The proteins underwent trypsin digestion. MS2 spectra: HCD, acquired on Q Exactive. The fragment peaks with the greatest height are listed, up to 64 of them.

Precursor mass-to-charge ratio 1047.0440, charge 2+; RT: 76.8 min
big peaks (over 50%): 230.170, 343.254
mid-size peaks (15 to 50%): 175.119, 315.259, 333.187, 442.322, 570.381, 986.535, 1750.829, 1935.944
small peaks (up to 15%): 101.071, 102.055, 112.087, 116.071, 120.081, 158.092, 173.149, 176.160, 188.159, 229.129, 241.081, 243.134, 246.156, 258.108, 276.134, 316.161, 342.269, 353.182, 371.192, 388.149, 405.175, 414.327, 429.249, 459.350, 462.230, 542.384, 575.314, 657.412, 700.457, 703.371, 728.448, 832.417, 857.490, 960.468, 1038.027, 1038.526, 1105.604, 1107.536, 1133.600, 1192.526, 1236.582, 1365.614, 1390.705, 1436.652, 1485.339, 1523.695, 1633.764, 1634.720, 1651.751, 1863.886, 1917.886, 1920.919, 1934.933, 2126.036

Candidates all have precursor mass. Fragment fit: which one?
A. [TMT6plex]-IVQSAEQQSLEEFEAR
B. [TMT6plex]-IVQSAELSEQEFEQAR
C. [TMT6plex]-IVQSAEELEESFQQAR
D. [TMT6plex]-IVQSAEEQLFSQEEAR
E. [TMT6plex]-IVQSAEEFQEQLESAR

The peptide is [TMT6plex]-IVQSAEEFQEQLESAR (E).

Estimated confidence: 0.99
Annotation:
230.17 whole tag
343.25 b1
315.26 a1
442.32 b2
175.12 y1
333.19 y3
570.38 b3
986.54 b7
1750.83 y15
657.41 b4
703.37 y6
857.49 b6
1523.70 y13
1651.75 y14
120.08 F immonium
1236.58 y10
1133.60 b8
728.45 b5
1107.54 y9
101.07 Q immonium
158.09 y1-NH3
1634.72 y14-NH3
1038.53 prec-NH3^2
405.18 internal EFQ
1365.61 y11
1436.65 y12
414.33 a2
246.16 y2
112.09 R-NH3 immonium
832.42 y7
542.38 a3
229.13 y2-NH3
575.31 y5
462.23 y4
1038.03 prec-H2O^2
1390.71 b10
102.06 E immonium
276.13 internal FQ
960.47 y8
316.16 y3-NH3
258.11 internal QE
700.46 a5
243.13 internal LE
1105.60 a8
353.18 internal EQL-H2O
371.19 internal EQL